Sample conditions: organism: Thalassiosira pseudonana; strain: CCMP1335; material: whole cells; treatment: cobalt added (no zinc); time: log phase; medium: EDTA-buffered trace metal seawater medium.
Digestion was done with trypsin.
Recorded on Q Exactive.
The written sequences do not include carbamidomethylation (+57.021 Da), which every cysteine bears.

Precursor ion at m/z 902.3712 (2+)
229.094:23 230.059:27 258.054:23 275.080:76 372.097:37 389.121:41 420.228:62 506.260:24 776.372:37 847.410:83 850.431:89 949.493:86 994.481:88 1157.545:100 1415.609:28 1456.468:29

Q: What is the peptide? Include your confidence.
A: CNNEEYFANNQCIK, 0.99

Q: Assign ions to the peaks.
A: 420.228 is y3; 776.372 is y6; 847.410 is y7; 994.481 is y8; 1157.545 is y9; 1415.609 is y11; 275.080 is b2; 389.121 is b3; 258.054 is b2-17; 372.097 is b3-17; 229.094 is int. NN